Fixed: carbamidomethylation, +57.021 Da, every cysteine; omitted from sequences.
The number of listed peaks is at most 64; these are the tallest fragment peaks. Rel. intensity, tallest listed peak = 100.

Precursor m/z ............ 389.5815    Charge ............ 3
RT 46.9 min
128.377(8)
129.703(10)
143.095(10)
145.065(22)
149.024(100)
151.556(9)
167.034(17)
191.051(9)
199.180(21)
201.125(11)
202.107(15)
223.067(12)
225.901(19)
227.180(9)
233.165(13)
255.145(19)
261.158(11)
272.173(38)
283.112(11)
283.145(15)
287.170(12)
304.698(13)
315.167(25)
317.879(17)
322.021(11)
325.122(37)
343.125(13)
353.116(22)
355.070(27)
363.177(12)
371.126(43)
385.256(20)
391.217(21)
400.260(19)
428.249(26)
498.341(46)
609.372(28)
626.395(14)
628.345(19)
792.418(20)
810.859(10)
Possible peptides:
#1 SGGLLIQLLPR | very strong
Chemical formula: C53H95N15O14; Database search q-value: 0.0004; Precursor neutral mass: 1165.723 Da; Order not fixed by the main ion series: S1-L4, P10-R11
Peaks accounted for: 255.145 = y2-NH3, 272.173 = y2, 287.170 = a4, 315.167 = b4, 385.256 = y3, 428.249 = b5, 498.341 = y4, 609.372 = y5-NH3, 626.395 = y5

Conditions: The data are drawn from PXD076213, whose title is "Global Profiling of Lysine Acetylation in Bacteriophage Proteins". Digestion enzyme: trypsin. MS2 spectra: HCD, acquired on Q Exactive HF.